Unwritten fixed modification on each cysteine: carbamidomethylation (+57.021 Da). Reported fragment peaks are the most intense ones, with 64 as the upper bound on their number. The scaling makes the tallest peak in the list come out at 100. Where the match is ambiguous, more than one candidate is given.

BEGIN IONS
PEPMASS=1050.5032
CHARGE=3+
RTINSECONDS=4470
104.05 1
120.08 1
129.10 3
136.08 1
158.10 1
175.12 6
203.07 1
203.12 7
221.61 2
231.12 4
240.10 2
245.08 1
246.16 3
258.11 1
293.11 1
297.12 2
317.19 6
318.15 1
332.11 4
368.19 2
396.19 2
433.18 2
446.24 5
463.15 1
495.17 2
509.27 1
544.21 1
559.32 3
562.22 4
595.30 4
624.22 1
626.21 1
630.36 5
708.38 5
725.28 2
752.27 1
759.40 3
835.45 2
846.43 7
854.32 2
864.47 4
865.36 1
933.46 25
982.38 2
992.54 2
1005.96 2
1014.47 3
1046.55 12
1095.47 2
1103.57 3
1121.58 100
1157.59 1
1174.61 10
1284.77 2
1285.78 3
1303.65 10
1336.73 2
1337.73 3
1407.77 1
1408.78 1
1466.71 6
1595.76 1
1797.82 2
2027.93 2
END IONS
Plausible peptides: {"(+42.01)-KVDEFPLGGHMVSDEYEQLSSEALEAAR": "probable"}
Elemental formula: C136H209N35O49S | Theoretical neutral mass: 3148.4659 Da | Error: +6.9 ppm | Backbone bonds with an ion: 16 of 27 | Measured neutral mass: 3148.488 Da | Order not shown by the fragments: K1-H10, M11-V12, S13-D14
Identified fragments: [(104.05, "imm(M)"), (120.08, "imm(F)"), (136.08, "imm(Y)"), (175.12, "y1+"), (246.16, "y2+"), (317.19, "y3+"), (318.15, "int MVS"), (332.11, "int SDE"), (433.18, "int MVSD"), (446.24, "y4+"), (495.17, "int SDEY"), (559.32, "y5+"), (630.36, "y6+"), (759.40, "y7+"), (846.43, "y8+"), (933.46, "y9+"), (1014.47, "y18++"), (1046.55, "y10+"), (1157.59, "y11-NH3+"), (1174.61, "y11+"), (1303.65, "y12+"), (1466.71, "y13+"), (1595.76, "y14+"), (1797.82, "y16+"), (2027.93, "y18+")]

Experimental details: Species of origin: Homo sapiens. The peptide ions were fragmented by HCD.